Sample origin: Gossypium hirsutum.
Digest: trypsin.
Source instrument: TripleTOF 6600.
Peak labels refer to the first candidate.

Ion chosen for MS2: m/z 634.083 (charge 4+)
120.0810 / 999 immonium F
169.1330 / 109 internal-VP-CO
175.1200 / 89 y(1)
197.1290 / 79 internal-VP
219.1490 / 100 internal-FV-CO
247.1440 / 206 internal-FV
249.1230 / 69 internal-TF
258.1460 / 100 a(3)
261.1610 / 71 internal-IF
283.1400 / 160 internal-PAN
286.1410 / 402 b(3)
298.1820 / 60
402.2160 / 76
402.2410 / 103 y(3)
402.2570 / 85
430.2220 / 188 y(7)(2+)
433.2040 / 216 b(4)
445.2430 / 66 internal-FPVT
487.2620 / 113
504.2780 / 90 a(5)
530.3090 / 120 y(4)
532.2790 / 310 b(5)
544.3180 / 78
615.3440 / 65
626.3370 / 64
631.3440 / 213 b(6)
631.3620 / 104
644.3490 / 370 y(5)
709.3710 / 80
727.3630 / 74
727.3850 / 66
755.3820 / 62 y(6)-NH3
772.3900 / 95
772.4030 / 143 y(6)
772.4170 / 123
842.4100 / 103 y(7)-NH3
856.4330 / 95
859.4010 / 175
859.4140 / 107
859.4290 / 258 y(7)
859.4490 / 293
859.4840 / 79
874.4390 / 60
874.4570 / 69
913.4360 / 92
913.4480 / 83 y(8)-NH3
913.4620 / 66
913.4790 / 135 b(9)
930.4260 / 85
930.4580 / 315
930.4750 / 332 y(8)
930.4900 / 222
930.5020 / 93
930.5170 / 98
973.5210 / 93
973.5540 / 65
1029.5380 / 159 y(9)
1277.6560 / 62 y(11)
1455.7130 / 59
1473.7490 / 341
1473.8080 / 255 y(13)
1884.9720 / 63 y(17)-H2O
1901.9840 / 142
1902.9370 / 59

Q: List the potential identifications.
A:
- GDIFVVPANFPVTFVASQNQNLR - 0.99

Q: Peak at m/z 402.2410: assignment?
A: Peak at m/z 402.2410, assigned y(3): the last 3 residues (NLR), charge 1+.